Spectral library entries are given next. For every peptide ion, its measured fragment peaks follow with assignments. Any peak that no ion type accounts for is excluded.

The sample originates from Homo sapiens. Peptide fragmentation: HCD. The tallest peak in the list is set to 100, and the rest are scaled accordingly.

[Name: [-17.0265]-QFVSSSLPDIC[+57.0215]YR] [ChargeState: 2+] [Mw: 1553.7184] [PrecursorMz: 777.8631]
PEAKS
peak 823.3726 100 y6
peak 445.2075 47 b4
peak 120.0806 41 imm F
peak 611.2954 31 y4
peak 358.1750 28 b3
peak 175.1184 20 y1
peak 427.1937 20 b4-H2O
peak 136.0756 18 imm Y
peak 1023.4794 17 y8
peak 498.2144 17 y3
peak 330.1808 15 a3
peak 187.1073 15 internal VS
peak 201.1227 14 internal SL
peak 173.1279 12 internal SL-CO
peak 1110.5137 12 y9
peak 211.1432 11 internal LP
peak 183.1487 11 internal LP-CO
peak 338.1802 10 y2
peak 936.4589 10 y7
peak 412.1908 9 y6(2+)
peak 101.0710 6 imm Q
peak 417.2115 5 a4
peak 159.1117 5 internal VS-CO
peak 259.1078 4 b2
peak 726.3207 4 y5
peak 213.0860 4 internal PD
END
Match probability: 99%

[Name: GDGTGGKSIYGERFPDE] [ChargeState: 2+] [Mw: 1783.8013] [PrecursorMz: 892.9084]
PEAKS
peak 1012.4360 100 y8
peak 1212.5518 99 y10
peak 849.3746 65 y7
peak 136.0757 44 imm Y
peak 360.1394 40 y3
peak 1125.5190 37 y9
peak 213.0872 33 internal PD
peak 186.1237 32 internal GK
peak 806.8859 25 y15(2+)
peak 120.0809 24 imm F
peak 243.1448 22 internal GGK
peak 663.3084 21 y5
peak 201.1234 19 internal SI
peak 102.0553 16 imm E
peak 427.1570 16 b6-H2O
peak 660.2974 16 b8
peak 185.0920 16 internal PD-CO
peak 1455.6816 15 y13 isotope
peak 819.3810 15 b16(2+)
peak 159.0766 15 internal GT
peak 573.2626 14 b7
peak 173.0558 14 b2
peak 230.0769 14 b3
peak 507.2083 14 y4
peak 370.1357 14 b5-H2O
peak 1454.6781 14 y13
peak 642.2870 13 b8-H2O
peak 1340.6376 12 y11
peak 639.8090 12 b13(2+)
peak 130.0497 11 y1-H2O
peak 445.1683 7 b6
peak 755.3660 7 b9-H2O
peak 1397.6665 7 y12
peak 187.0713 7 internal GE
peak 173.1285 7 internal SI-CO
peak 216.0979 6 internal GTG
END
Match probability: 99%

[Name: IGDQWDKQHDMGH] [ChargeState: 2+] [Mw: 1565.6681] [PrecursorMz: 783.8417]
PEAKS
peak 156.0766 100 y1
peak 110.0713 54 imm H
peak 213.0980 49 y2
peak 344.1381 29 y3
peak 596.2227 21 y5
peak 459.1635 19 y4
peak 967.4022 15 y8
peak 632.7631 13 y10-NH3(2+)
peak 852.3760 12 y7
peak 301.1135 12 internal GDQ
peak 101.0711 12 imm Q
peak 727.2973 10 y12(2+)
peak 414.1979 10 b4
peak 286.1392 10 b3
peak 707.2548 10 y6-NH3
peak 715.3079 9 b6
peak 1153.4822 9 y9
peak 195.0876 8 y2-H2O
peak 244.0924 8 internal DQ
peak 171.1125 7 b2
peak 775.3334 7 precursor-NH3(2+)
peak 159.0915 7 imm W
peak 632.2681 6 y10-H2O(2+)
peak 612.2732 6 b10(2+)
peak 1223.5397 6 b10
peak 953.4465 5 b8-H2O
peak 698.7858 5 y11(2+)
peak 724.2794 5 y6
peak 1411.6031 4 b12
peak 706.2764 4 y6-H2O
peak 971.4613 4 b8
peak 572.2816 4 a5
peak 173.0556 4 internal GD
peak 509.2468 4 internal DKQH
peak 1108.5110 4 b9
peak 600.2722 4 b5
peak 718.7874 4 y12-NH3(2+)
peak 441.1546 4 y4-H2O
peak 641.2696 4 y10(2+)
peak 843.4011 3 b7
peak 487.1913 3 internal GDQW
peak 253.0918 3 internal HD
peak 774.8390 3 precursor-H2O(2+)
END
Match probability: 99%